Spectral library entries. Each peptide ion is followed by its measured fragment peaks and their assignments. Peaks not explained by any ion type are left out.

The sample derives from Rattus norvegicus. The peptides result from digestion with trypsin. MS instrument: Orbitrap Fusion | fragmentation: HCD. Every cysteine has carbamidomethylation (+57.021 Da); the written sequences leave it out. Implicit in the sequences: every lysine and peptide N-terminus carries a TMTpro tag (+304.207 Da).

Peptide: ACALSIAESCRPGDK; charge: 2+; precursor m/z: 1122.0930
451.320[100] "y(1)"; 376.252[64] "b(1)"; 607.319[62] "b(3)"; 305.215[54] "whole tag";
536.282[46] "b(2)"; 1113.587[34] "parent-NH3²⁺"; 720.402[34] "b(4)"; 807.436[33] "b(5)";
348.257[33] "a(1)"; 720.424[25] "y(4)"; 1323.663[19] "y(9)"; 896.935[15] "b(14)²⁺";
579.326[14] "a(3)"; 692.410[14] "a(4)"; 789.423[13] "b(5)-H2O"; 991.556[12] "b(7)"
Conf.: high, 99%

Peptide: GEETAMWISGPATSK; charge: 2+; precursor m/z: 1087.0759
923.446[100] "b(6)"; 792.406[99] "b(5)"; 951.543[93] "y(7)"; 451.320[62] "y(1)";
864.511[60] "y(6)"; 538.352[56] "y(2)"; 721.369[51] "b(4)"; 639.400[49] "y(3)";
807.490[48] "y(5)"; 1110.529[44] "b(7) isotope"; 1109.525[43] "b(7)"; 620.321[41] "b(3)";
491.278[38] "b(2)"; 1223.612[31] "b(8) isotope"; 305.215[30] "whole tag"; 1064.627[27] "y(8)";
1222.610[25] "b(8)"; 1081.529[23] "a(7)"; 362.236[17] "b(1)"; 764.411[16] "a(5)";
895.452[14] "a(6)"; 592.326[14] "a(3)"; 1250.705[13] "y(9)"; 693.374[11] "a(4)";
463.284[11] "a(2)"; 933.533[10] "y(7)-H2O"; 1078.571[10] "parent-NH3²⁺"; 774.396[9] "b(5)-H2O";
159.092[9] "immonium W"; 710.437[6] "y(4)"
Conf.: high, 99%

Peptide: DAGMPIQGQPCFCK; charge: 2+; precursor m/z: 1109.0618
679.340[100] "b(4)"; 548.300[91] "b(3)"; 1015.501[90] "y(5)"; 420.241[58] "b(1)";
651.346[42] "a(4)"; 611.351[41] "y(2)"; 451.320[39] "y(1)"; 305.215[35] "whole tag";
758.419[27] "y(3)"; 491.279[22] "b(2)"; 1203.617[15] "b(9) isotope"; 776.393[14] "b(5)";
1202.613[12] "b(9)"; 889.477[12] "b(6)"; 339.203[9] "int(PIQ)"; 463.284[8] "a(2)";
861.483[8] "a(6)"; 405.160[8] "int(PCF)"; 524.284[6] "int(PIQGQ)"
Conf.: high, 99%

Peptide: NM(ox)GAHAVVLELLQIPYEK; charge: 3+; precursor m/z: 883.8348
671.859[100] "b(10)²⁺"; 550.796[100] "b(8)²⁺"; 501.261[92] "b(7)²⁺"; 451.727[92] "b(6)²⁺";
840.478[76] "y(4)"; 416.209[49] "b(5)²⁺"; 607.338[43] "b(9)²⁺"; 451.320[40] "y(1)";
728.401[29] "b(11)²⁺"; 580.362[18] "y(2)"; 305.214[14] "whole tag"; 694.351[13] "b(4)";
743.427[10] "y(3)"; 953.562[9] "y(5)"
Conf.: high, 99%

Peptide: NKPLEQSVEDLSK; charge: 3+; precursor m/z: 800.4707
451.320[100] "y(1)"; 305.215[63] "whole tag"; 538.352[32] "y(2)"; 874.987[24] "b(10)²⁺";
651.436[23] "y(3)"; 659.902[19] "b(6)²⁺"; 426.283[15] "b(2)²⁺"; 419.258[14] "b(1)";
595.873[13] "b(5)²⁺"; 703.419[13] "b(7)²⁺"; 895.506[13] "y(5)"; 766.462[12] "y(4)"
Conf.: high, 99%